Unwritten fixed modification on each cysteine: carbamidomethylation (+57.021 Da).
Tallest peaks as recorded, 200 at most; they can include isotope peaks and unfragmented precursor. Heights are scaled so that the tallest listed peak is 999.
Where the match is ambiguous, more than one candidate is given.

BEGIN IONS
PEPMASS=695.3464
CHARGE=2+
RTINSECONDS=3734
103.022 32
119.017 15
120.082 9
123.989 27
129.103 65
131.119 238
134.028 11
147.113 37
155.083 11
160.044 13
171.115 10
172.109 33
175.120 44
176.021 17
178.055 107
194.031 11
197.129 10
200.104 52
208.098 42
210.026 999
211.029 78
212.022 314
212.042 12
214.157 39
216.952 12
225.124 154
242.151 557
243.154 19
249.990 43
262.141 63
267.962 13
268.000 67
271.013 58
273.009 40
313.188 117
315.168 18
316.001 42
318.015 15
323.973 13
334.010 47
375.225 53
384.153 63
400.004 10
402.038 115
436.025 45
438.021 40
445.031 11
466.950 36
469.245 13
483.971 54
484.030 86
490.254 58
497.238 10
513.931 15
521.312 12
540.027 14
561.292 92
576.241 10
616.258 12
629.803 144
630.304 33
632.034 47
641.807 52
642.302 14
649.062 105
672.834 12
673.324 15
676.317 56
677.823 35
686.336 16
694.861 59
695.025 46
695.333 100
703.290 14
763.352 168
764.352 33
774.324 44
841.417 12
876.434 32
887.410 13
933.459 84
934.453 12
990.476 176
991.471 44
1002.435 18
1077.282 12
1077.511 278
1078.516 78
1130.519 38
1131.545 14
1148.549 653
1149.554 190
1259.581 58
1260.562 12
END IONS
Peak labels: y(1) (147.113) | y(2) (262.141) | y(3) (375.225) | y(4) (490.254) | y(5) (561.292) | y(6) (676.317) | y(7) (763.352) | y(8) (876.434) | y(9) (933.459) | y(10) (990.476) | y(11) (1077.511) | y(12) (1148.549) | b(2) (242.151) | b(3) (313.188) | y(1)-H2O (129.103) | y(13)-NH3 (1259.581) | y(13)-H2O²⁺ (629.803) | b(2)-NH3 (225.124) | b(6)-NH3 (497.238) | a(2) (214.157) | int. GL (171.115) | int. QA-CO (172.109) | int. QA (200.104) | int. SGGL (315.168) | b(2) 13C (243.154) | y(13)-H2O²⁺ 13C (630.304) | y(7) 13C (764.352) | y(10) 13C (991.471) | y(11) 13C (1078.516) | y(12) 13C (1149.554)
Peptide: IQASGGLSDADIDK, probability 99%
Explained intensity: 49% | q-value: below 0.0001 | Order not fixed by the main ion series: I1-Q2

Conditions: Cleavage enzyme: trypsin. The instrument was Q Exactive.